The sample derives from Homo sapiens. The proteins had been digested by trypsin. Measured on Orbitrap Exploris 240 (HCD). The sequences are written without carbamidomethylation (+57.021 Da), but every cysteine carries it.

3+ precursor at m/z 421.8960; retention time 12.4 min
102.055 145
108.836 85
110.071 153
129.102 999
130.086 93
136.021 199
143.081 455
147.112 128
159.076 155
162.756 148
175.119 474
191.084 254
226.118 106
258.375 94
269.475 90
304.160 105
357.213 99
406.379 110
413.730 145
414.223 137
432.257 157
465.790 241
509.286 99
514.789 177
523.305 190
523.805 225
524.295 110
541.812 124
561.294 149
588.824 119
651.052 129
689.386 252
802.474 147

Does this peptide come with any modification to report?
Negative.

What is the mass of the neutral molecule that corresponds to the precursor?
Computed: 1262.666 Da. Method: (m/z − 1.00728) × 3.

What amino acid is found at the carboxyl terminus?
R, arginine.

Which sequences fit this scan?
1) SMDKLKEKER, 0.99

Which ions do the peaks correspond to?
102.055 (E immonium), 175.119 (y1), 191.084 (a2), 304.160 (y2), 357.213 (int(DKL)), 432.257 (y3), 465.790 (y7++), 514.789 (y8-NH3++), 523.305 (y8++), 523.805 (y8++ M+1), 561.294 (y4), 588.824 (y9++), 689.386 (y5), 802.474 (y6)

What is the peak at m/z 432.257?
Assignment for m/z 432.257: y3, i.e. the last 3 residues (KER), charge 1+.

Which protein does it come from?
Arginine--tRNA ligase, cytoplasmic (RARS1, P54136), residues 473 to 482.